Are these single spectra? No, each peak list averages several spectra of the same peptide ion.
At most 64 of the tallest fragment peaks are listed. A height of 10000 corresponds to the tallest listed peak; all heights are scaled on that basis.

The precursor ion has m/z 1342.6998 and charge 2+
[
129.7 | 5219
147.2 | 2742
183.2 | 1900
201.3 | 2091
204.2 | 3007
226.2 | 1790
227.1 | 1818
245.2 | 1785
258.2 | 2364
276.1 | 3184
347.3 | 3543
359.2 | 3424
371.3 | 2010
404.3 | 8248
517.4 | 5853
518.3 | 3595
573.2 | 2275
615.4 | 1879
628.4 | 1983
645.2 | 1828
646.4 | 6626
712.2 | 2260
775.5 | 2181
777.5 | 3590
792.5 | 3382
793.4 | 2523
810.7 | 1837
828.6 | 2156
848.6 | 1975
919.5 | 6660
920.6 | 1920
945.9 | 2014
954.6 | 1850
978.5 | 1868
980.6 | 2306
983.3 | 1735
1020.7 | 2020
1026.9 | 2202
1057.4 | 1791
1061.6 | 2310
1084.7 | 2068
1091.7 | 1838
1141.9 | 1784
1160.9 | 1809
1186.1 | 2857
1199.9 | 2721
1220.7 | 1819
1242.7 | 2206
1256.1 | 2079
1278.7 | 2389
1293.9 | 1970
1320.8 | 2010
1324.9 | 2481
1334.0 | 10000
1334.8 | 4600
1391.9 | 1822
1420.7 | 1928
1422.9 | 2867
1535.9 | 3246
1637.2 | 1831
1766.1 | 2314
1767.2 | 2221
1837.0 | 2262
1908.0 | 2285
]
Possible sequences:
#1 VTLSGNQQPIRVEITEAAMELGAEK: secure
Modifications: none | Calculated monoisotopic mass: 2683.3851 Da | Matched intensity: 56% | Bonds covered: 16 of 24 | Order not shown by the fragments: V1-T2, S4-N6, P9-V12, T15-E16
Explained peaks: [(147.2, "y1"), (183.2, "b2-H2O"), (201.3, "b2"), (258.2, "y2-H2O"), (276.1, "y2"), (347.3, "y3"), (404.3, "y4"), (517.4, "y5"), (628.4, "y6-H2O"), (646.4, "y6"), (712.2, "b13²⁺"), (777.5, "y7"), (828.6, "b8"), (848.6, "y8"), (919.5, "y9"), (920.6, "y9 iso1"), (954.6, "b18²⁺"), (1020.7, "b10-H2O"), (1057.4, "y19²⁺"), (1084.7, "b20²⁺"), (1186.1, "y22²⁺"), (1242.7, "y23²⁺"), (1293.9, "b12"), (1334.0, "prec-H2O²⁺"), (1391.9, "y13"), (1422.9, "b13"), (1535.9, "b14"), (1766.1, "b16"), (1767.2, "b16 iso1"), (1837.0, "b17"), (1908.0, "b18")]

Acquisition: Source species: Zea mays. Fragment ions were generated by HCD. Fragment masses are of low resolution, good to about 0.5 m/z.